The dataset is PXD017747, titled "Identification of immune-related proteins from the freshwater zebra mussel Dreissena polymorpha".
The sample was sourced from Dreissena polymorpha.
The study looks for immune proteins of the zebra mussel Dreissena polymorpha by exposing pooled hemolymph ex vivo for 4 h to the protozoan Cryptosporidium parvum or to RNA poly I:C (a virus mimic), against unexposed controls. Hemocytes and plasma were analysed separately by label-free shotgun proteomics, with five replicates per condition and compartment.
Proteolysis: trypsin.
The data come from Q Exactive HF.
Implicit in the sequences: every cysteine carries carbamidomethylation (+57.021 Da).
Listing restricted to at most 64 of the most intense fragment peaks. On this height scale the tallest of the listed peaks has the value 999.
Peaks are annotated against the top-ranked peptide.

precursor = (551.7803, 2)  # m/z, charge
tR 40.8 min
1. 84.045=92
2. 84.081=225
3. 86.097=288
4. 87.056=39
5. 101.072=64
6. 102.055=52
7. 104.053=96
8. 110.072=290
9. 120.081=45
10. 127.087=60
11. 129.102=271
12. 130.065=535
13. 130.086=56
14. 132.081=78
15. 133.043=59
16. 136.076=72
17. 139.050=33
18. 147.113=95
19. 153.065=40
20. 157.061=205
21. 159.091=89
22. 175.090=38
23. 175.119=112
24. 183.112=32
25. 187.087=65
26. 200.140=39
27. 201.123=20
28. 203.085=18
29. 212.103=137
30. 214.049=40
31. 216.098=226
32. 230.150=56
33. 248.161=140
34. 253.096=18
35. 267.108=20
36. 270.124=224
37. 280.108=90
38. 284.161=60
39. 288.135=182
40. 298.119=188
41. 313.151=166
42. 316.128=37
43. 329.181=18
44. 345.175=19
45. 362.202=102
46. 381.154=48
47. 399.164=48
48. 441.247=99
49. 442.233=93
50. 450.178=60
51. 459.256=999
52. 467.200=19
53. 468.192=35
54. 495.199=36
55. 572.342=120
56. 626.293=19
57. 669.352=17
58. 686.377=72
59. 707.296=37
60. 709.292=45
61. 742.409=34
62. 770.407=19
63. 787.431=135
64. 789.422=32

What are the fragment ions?
  147.113 y(1)
  248.161 y(2)
  362.202 y(3)
  459.256 y(4)
  572.342 y(5)
  686.377 y(6)
  787.431 y(7)
  316.128 b(2)
  129.102 y(1)-H2O
  130.086 y(1)-NH3
  230.150 y(2)-H2O
  345.175 y(3)-NH3
  441.247 y(4)-H2O
  442.233 y(4)-NH3
  669.352 y(6)-NH3
  770.407 y(7)-NH3
  298.119 b(2)-H2O
  399.164 b(3)-H2O
  626.293 b(5)-H2O
  102.055 a(1)
  288.135 a(2)
  212.103 internal PN
  216.098 internal TN
  313.151 internal PNT
  329.181 internal TNI
  84.045 immonium E-H2O
  84.081 immonium K-NH3
  86.097 immonium L/I
  87.056 immonium N
  159.091 immonium W

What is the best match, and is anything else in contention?
EWTNIPNTK
Match confidence: very high